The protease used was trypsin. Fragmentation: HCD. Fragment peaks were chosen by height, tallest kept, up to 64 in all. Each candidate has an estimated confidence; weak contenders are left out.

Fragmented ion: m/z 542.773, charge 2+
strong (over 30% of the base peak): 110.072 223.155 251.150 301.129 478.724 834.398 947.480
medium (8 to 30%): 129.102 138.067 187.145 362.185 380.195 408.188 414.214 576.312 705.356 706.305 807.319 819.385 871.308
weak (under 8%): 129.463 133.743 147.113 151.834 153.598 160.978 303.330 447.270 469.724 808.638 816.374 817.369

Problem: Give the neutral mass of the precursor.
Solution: Neutral mass: 1083.531 Da; formula: (m/z − 1.00728) × 2.

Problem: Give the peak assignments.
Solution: y1 +K at 147.113, y4 +GSR at 447.270, y5 +E at 576.312, y6 +E at 705.356, y7 +E at 834.398, y8 +I at 947.480, b2 +HI at 251.150, b3 +E at 380.195, b8^2+ at 469.724, y1-H2O at 129.102, y7-H2O at 816.374, y7-NH3 at 817.369, b3-H2O at 362.185, a2 at 223.155, imm. H at 110.072

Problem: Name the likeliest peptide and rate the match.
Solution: HIEEEGSRK - 0.99